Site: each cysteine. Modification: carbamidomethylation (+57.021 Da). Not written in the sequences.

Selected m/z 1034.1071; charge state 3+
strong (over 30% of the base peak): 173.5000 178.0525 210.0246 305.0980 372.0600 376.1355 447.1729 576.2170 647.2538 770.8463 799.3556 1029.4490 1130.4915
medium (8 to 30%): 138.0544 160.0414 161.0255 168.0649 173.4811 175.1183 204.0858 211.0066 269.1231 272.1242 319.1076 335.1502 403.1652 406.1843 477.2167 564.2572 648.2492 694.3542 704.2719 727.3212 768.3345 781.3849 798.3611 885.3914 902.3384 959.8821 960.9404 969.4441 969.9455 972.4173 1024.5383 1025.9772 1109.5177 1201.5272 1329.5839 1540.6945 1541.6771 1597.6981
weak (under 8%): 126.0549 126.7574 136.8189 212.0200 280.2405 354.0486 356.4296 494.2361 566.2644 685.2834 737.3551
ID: (ac)-MMAAEAGSEEGGPATAGPGGGAATGSSAYSAACR, very high
Modifications: acetylation on the N-terminus
Elemental formula: C123H194N38O50S3
Error: +0.9 ppm
Matched intensity: 58%
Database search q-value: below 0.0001
Species: Mus musculus
Peak labels:
175.12: y1
269.12: GPGG internal
272.12: AAE internal
305.10: b2
335.15: y2
376.14: b3
403.17: MAAE internal
406.18: y3
447.17: b4
477.22: y4
564.26: y5
576.22: b5
647.25: b6
704.27: b7
727.32: y6
770.85: y17++
798.36: y7
799.36: y18++
885.39: y8
902.34: b9-H2O
960.94: y22-NH3++
969.44: y22++
969.95: y22++ 13C
972.42: y9
1029.45: y10
1130.49: y11
1201.53: y12
1329.58: y14
1540.69: y17
1597.70: y18

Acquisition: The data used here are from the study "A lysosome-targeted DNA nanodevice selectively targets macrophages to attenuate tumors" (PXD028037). Taxonomy: Mus musculus. Proteolysis: trypsin. Recorded with HCD fragmentation (instrument: Orbitrap Fusion Lumos).